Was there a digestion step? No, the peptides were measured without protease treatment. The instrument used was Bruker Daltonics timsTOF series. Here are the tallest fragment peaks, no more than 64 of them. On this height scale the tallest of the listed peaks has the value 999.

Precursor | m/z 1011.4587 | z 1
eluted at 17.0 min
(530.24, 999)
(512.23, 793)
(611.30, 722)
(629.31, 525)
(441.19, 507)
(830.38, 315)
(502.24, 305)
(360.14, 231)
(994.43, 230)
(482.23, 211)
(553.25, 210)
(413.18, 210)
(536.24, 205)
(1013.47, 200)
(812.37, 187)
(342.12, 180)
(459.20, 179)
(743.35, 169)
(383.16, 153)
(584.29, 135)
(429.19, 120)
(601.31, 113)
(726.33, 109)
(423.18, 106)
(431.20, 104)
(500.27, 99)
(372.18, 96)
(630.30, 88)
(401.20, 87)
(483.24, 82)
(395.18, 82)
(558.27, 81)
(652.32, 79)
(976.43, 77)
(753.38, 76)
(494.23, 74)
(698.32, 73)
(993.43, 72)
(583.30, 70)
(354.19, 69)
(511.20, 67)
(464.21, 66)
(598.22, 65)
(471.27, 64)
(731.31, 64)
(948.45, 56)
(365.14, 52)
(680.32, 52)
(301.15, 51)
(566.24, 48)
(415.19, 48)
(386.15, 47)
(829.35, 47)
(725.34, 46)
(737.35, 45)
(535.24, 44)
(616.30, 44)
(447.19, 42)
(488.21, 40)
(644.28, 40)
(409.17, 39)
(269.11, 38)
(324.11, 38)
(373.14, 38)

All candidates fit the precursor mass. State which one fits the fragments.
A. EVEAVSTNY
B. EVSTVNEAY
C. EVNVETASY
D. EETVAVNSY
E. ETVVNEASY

The answer is D. Compare the matched b and y ions: 2 for A, 2 for B, 4 for C, 12 for D and 3 for E.

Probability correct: 99%
Annotation: 530.24 = b5, 512.23 = b5-H2O, 611.30 = b6-H2O, 629.31 = b6, 441.19 = b4-H2O, 830.38 = b8, 502.24 = a5, 360.14 = b3, 994.43 = precursor-NH3, 482.23 = y4, 553.25 = y5, 536.24 = y5-NH3, 812.37 = b8-H2O, 459.20 = b4, 743.35 = b7, 383.16 = y3, 601.31 = a6, 726.33 = b7-NH3, 372.18 = internal AVNS, 630.30 = b6 isotope, 401.20 = internal ETVA, 652.32 = y6, 753.38 = y7, 993.43 = precursor-H2O, 464.21 = y4-H2O, 365.14 = y3-H2O, 301.15 = internal VNS, 725.34 = b7-H2O, 535.24 = y5-H2O, 269.11 = y2